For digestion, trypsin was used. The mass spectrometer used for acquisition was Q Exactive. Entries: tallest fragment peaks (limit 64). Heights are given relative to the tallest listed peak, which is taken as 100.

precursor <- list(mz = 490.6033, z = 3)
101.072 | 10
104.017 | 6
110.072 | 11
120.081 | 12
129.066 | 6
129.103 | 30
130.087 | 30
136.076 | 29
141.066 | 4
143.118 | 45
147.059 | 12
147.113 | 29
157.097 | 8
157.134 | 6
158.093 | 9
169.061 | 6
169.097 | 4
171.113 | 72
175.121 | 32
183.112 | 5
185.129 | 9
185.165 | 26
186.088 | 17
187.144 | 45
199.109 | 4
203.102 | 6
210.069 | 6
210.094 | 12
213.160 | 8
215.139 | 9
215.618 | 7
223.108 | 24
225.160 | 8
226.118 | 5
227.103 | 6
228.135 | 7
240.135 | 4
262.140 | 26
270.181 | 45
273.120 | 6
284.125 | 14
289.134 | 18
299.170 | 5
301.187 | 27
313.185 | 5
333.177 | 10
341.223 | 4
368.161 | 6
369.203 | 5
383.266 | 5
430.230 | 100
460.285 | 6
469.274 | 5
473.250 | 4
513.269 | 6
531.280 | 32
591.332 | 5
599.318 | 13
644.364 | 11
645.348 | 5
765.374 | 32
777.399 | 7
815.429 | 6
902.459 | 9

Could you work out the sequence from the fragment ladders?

The precursor sits at m/z 490.6033 with charge 3+, so the neutral mass is 1468.788 Da.

y ladder as read from the C-terminus, with water plus a proton (19.018) as the base:
y1 147.113: +128.095 = K
y2 262.140: +115.027 = D
y3 333.177: +71.037 = A
y4 430.230: +97.053 = P
y5 531.280: +101.050 = T
y6 644.364: +113.084 = L/I
y8 815.429: +171.065 = possibly G + N
y9 902.459: +87.030 = S
Intact peptide (MH+) less the final y ion: 567.34 = a gap, left open

The b-ion series, read from the N-terminus, with a start of 1.007 (one proton):
b2 171.113: +170.106 = possibly A + V, or G + L/I
b3 270.181: +99.068 = V
b4 383.266: +113.085 = L/I

Joining the ladders at b 383.266 and y 902.459: 185.08 = possibly A + N, or G + Q

That gives (170.106 Da)VL(185.08 Da)S(171.065 Da)LTPADK; these steps do not settle the rest. Leu and Ile weigh the same, so both are written L.

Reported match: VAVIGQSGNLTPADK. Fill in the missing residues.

- VA: calculated 170.106, observed 170.106
- GQ: calculated 185.080, observed 185.08
- GN: calculated 171.064, observed 171.065
Its calculated mass is 1468.789 Da, and the precursor gives 1468.788.

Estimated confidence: 99%
Fragment matches: immonium Q (101.072), y1-H2O (129.103), y1-NH3 (130.087), a2 (143.118), y1 (147.113), internal GQ-CO (158.093), internal PA (169.097), b2 (171.113), internal VI-CO (185.165), internal GQ (186.088), internal LT-CO (187.144), internal TP (199.109), internal VI (213.160), internal LT (215.139), y4²⁺ (215.618), internal NL (228.135), y2 (262.140), b3 (270.181), internal GQS (273.120), internal PAD (284.125), internal IGQ (299.170), y3 (333.177), b4 (383.266), y4 (430.230), y5-H2O (513.269), y5 (531.280), y6 (644.364), y8 (815.429), y9 (902.459)